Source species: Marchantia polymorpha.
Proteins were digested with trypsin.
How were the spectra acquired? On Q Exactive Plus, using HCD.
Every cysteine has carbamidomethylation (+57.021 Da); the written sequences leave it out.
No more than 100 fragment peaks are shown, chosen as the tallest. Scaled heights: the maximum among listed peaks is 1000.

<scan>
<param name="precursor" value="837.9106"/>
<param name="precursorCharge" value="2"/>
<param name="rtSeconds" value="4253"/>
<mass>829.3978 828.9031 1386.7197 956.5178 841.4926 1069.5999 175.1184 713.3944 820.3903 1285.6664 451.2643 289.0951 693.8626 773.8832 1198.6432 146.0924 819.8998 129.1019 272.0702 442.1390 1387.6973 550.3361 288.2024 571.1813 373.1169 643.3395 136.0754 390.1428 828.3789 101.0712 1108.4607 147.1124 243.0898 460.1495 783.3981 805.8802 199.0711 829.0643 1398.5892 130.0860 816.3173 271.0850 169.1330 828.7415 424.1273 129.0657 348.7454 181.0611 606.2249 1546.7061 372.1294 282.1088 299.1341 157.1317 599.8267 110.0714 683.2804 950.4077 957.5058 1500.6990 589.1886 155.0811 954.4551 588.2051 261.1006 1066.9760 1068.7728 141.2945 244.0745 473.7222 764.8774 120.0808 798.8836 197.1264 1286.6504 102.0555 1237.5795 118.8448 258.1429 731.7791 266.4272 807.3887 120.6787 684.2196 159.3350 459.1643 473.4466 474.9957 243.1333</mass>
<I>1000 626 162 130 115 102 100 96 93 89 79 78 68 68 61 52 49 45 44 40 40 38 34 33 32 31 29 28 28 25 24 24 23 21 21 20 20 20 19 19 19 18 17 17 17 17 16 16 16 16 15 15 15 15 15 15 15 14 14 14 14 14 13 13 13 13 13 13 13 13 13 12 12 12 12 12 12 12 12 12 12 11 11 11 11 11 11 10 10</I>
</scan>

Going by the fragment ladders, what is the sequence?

With a charge of 2+, the precursor at m/z 837.9106 amounts to 1673.807 Da as a neutral molecule.

y series, read from the C-terminus, starting from water plus a proton (19.018):
y1 175.1184: +156.1006 = R
y2 288.2024: +113.0840 = L/I
y3 451.2643: +163.0619 = Y
y4 550.3361: +99.0718 = V
y5 713.3944: +163.0583 = Y
y6 841.4926: +128.0982 = K
y7 956.5178: +115.0252 = D
y8 1069.5999: +113.0821 = L/I
y9 1198.6432: +129.0433 = E
y10 1285.6664: +87.0232 = S
y11 1386.7197: +101.0533 = T
Interval from the last y ion to the full peptide (MH+): 288.09 = maybe C(+57.02) + Q; order not shown

b fragments, read from the N-terminus, starting with one proton (1.007):
b2 289.0951: +288.0878 = maybe C(+57.02) + Q; order not shown
b3 390.1428: +101.0477 = T
b ion 1500.6990: +1110.5562 = a gap, left open
Last b -> MH+ - H2O (whole peptide): 156.10 = R

These steps get as far as [gap 288.0878]TSELDKYVYLR, leaving the gaps open. I and L are not distinguished.

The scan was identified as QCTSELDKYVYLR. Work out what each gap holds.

- QC[+57.0215]: calculated 288.089, observed 288.0878
Whole peptide: calculated 1673.808 Da, measured 1673.807.

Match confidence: confident
Fragment assignments: {"175.1184": "y1", "288.2024": "y2", "451.2643": "y3", "550.3361": "y4", "713.3944": "y5", "841.4926": "y6", "956.5178": "y7", "1069.5999": "y8", "1198.6432": "y9", "599.8267": "y9^2", "1285.6664": "y10", "643.3395": "y10^2", "1386.7197": "y11", "693.8626": "y11^2", "773.8832": "y12^2", "289.0951": "b2", "390.1428": "b3", "1500.6990": "b12", "764.8774": "y12-H2O^2", "271.0850": "b2-H2O", "272.0702": "b2-NH3", "372.1294": "b3-H2O", "373.1169": "b3-NH3", "459.1643": "b4-H2O", "460.1495": "b4-NH3", "588.2051": "b5-H2O", "589.1886": "b5-NH3", "816.3173": "b7-H2O", "1108.4607": "b9-NH3", "101.0712": "a1", "261.1006": "a2", "828.9031": "precursor-H2O^2", "829.3978": "precursor-NH3^2", "243.1333": "internal-EL", "102.0555": "imm(E)", "136.0754": "imm(Y)"}